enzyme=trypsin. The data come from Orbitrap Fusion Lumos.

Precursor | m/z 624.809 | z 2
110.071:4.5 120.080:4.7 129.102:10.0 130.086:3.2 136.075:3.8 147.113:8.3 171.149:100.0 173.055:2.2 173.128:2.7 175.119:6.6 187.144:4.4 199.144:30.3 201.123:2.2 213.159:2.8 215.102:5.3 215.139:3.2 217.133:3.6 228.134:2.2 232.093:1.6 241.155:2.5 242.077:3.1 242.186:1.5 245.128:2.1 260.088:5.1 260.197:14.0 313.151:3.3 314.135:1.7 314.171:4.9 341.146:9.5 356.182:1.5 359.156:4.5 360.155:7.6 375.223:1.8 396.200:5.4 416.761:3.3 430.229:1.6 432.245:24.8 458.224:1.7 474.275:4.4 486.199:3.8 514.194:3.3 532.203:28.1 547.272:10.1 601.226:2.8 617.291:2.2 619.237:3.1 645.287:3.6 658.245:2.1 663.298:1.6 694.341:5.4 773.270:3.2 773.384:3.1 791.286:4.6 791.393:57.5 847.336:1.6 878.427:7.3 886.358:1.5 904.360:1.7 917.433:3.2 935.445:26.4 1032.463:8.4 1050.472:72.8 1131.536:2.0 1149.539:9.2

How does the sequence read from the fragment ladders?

Precursor m/z 624.809 at 2+ works out to 1247.603 Da neutral mass.

y series, read from the C-terminus, beginning at water plus a proton (19.018):
y1 147.113: +128.095 = K
y2 260.197: +113.084 = L/I
y3 375.223: +115.026 = D
y4 432.245: +57.022 = G
y5 547.272: +115.027 = D
y6 694.341: +147.069 = F
y7 791.393: +97.052 = P
y8 878.427: +87.034 = S
y9 935.445: +57.018 = G
y10 1050.472: +115.027 = D
y11 1149.539: +99.067 = V
The gap from the last y ion to the whole peptide (MH+) is 99.07, which corresponds to V

The b-ion series, read from the N-terminus, with a start of 1.007 (one proton):
b2 199.144: +198.137 = a gap consistent with V + V
b3 314.171: +115.027 = D
b5 458.224: +144.053 = a gap, perhaps G + S

The spectrum is assigned to VVDGSPFDGDIK, calculated mass 1247.603 Da. The steps do not tell L from I, so the letters chosen there are not shown by the ladders.

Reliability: confident
Peak assignments: y1 (147.11), y2 (260.20), y3 (375.22), y4 (432.25), y5 (547.27), y6 (694.34), y7 (791.39), y7(2+) (396.20), y8 (878.43), y9 (935.45), y10 (1050.47), y11 (1149.54), b2 (199.14), b3 (314.17), b5 (458.22), y1-H2O (129.10), y1-NH3 (130.09), y2-H2O (242.19), y7-H2O (773.38), y9-H2O (917.43), y10-H2O (1032.46), y11-H2O (1131.54), a2 (171.15), a5 (430.23), int. DG (173.06), int. VD (215.10), int. PF-CO (217.13), int. DGS-H2O (242.08), int. PF (245.13), int. DGS (260.09), int. VDGS (359.16), int. PFD (360.16), int. PFDGD (532.20), int. PFDGDI (645.29), immonium F (120.08)